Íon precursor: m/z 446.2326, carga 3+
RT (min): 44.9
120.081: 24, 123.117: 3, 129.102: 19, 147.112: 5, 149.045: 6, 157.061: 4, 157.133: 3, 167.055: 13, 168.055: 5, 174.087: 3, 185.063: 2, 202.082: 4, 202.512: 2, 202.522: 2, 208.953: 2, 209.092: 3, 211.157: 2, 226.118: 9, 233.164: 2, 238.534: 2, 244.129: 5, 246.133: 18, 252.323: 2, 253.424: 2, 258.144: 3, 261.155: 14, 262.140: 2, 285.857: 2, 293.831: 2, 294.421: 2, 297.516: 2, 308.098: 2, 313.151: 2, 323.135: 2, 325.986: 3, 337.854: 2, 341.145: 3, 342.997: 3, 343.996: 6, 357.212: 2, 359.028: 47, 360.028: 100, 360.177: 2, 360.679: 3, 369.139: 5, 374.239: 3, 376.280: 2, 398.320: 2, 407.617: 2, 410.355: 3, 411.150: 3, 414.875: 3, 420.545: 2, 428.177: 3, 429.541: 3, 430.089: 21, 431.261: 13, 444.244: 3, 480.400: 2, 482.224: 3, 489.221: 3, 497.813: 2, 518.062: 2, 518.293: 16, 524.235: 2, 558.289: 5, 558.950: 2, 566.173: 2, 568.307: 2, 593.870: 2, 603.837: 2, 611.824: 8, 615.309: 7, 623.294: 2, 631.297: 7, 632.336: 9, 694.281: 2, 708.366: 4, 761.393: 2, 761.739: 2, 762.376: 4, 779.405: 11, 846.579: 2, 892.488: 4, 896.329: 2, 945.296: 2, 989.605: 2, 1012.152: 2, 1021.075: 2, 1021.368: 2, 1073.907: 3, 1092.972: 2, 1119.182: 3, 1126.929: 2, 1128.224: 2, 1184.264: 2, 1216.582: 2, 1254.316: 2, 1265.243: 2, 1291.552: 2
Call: NSDKIFNSGINK
Confidence: 0.99
Chemical formula: C57H93N17O20; Precursor error: -1.7 ppm; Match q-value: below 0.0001; Protein match: Protein disulfide-isomerase (PDI, O48949); Protein's organism: Chlamydomonas reinhardtii; Observed mass: 1335.676 Da; Order not fixed by the main ion series: D3-K4
Peaks accounted for:
120.081	immonium F
129.102	y1-18
147.112	y1
174.087	a2
202.082	b2
244.129	y2-17
258.144	internal-SGI
261.155	y2
357.212	y3-17
374.239	y3
428.177	b4-17
431.261	y4
444.244	internal-SDKI
518.293	y5
558.289	b5
568.307	y10^2+
611.824	y11^2+
615.309	y6-17
632.336	y6
761.393	y7-18
762.376	y7-17
779.405	y7
892.488	y8

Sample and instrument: Organism: Chlamydomonas reinhardtii. Conditions of this sample: material: soluble secretome of mating gametes; extract: SDS-PAGE gel slice, tryptic digest. The sample was digested using trypsin. Recorded on Orbitrap Fusion.